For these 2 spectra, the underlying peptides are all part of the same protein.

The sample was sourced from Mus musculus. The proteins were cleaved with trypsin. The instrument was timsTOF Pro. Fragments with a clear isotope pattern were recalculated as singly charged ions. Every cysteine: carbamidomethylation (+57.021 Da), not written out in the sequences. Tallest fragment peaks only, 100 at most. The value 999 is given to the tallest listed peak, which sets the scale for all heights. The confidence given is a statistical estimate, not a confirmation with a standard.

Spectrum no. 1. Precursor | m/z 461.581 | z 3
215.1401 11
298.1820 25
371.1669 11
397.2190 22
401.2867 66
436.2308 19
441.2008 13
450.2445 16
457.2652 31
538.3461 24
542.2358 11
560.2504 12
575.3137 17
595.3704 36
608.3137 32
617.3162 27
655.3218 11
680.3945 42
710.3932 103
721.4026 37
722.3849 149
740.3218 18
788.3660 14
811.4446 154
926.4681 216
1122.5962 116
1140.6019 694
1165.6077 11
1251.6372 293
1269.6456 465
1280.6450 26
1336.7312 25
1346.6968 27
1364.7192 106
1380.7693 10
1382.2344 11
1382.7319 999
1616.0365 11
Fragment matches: a2 215.1401; y7-H2O²⁺ 397.2190; y3 401.2867; b3 457.2652; y4 538.3461; y5 595.3704; y6 710.3932; b6 788.3660; y7 811.4446; y8 926.4681; y9-H2O 1122.5962; y9 1140.6019; y10-H2O 1251.6372; y10 1269.6456; parent 1382.7319
Peptide matches:
1. IEK(hib)DTDGHLIR: 0.85

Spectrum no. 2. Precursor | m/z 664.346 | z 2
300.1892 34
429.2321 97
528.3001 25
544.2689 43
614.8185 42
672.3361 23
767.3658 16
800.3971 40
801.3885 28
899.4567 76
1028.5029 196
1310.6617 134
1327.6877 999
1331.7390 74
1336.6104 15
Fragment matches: b2 300.1892; b3 429.2321; b4 528.3001; y6 544.2689; y11²⁺ 614.8185; y7 672.3361; y8 800.3971; y9 899.4567; y10 1028.5029; parent 1327.6877
Peptide matches:
1. VK(lac)EVQQGGPADK: 0.90

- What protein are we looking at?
  Na(+)/H(+) exchange regulatory cofactor NHE-RF3 (Pdzk1, Q9JIL4).

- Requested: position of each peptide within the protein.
  IEKDTDGHLIR (26-36), VKEVQQGGPADK (403-414).

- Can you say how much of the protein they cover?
  That is 23 of 519 residues, so 4%.